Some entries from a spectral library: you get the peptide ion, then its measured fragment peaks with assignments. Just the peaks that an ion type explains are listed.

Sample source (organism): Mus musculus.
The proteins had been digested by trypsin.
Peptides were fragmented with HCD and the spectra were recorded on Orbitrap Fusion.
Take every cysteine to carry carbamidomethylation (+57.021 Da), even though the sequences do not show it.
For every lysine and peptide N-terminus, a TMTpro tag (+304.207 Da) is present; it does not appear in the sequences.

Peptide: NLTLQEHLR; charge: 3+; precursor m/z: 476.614
(101.071 : 7) (imm. Q)
(102.055 : 6) (imm. E)
(110.071 : 29) (imm. H)
(158.092 : 3) (y1-NH3)
(175.119 : 28) (y1)
(213.135 : 11) (y3 2+)
(223.155 : 5) (internal HL-CO)
(249.099 : 7) (internal EH-H2O)
(251.150 : 7) (internal HL)
(267.109 : 6) (internal EH)
(288.203 : 11) (y2)
(305.215 : 12) (tag ion)
(332.680 : 7) (y5-H2O 2+)
(333.175 : 4) (y5-NH3 2+)
(391.263 : 7) (a1)
(395.169 : 5) (internal QEH)
(408.236 : 7) (y3-NH3)
(419.259 : 100) (b1)
(425.262 : 25) (y3)
(504.348 : 10) (a2)
(532.343 : 51) (b2)
(536.295 : 4) (y4-H2O)
(554.306 : 27) (y4)
(605.390 : 4) (a3)
(615.380 : 24) (b3-H2O)
(633.391 : 27) (b3)
(664.354 : 5) (y5-H2O)
(665.338 : 16) (y5-NH3)
(682.364 : 40) (y5)
(728.462 : 4) (b4-H2O)
(746.477 : 6) (b4)
(795.448 : 32) (y6)
(896.494 : 8) (y7)
Match confidence: 99%

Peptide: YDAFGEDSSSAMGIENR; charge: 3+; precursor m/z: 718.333
(102.055 : 9) (imm. E)
(104.053 : 6) (imm. M)
(120.081 : 57) (imm. F)
(136.076 : 5) (imm. Y)
(157.061 : 7) (internal SS-H2O)
(159.077 : 12) (internal SA)
(175.072 : 9) (internal SS)
(175.119 : 19) (y1)
(187.072 : 28) (internal DA)
(203.066 : 10) (internal DS)
(205.098 : 5) (internal FG)
(226.083 : 5) (internal EN-H2O)
(227.067 : 7) (internal ED-H2O)
(244.093 : 4) (internal EN)
(245.077 : 5) (internal ED)
(272.136 : 7) (y2-NH3)
(289.162 : 24) (y2)
(302.099 : 17) (internal GED)
(305.215 : 13) (tag ion)
(401.179 : 5) (y3-NH3)
(418.205 : 19) (y3)
(449.168 : 7) (internal FGED)
(468.279 : 10) (b1)
(531.290 : 7) (y4)
(583.307 : 55) (b2)
(588.311 : 55) (y5)
(626.348 : 7) (a3)
(654.343 : 100) (b3)
(773.416 : 15) (a4)
(790.389 : 29) (y7)
(801.412 : 70) (b4)
(858.433 : 44) (b5)
(877.421 : 35) (y8)
(959.484 : 7) (a6)
(964.453 : 26) (y9)
(987.476 : 19) (b6)
(1051.487 : 21) (y10)
(1102.503 : 15) (b7)
(1166.511 : 15) (y11)
Match confidence: 99%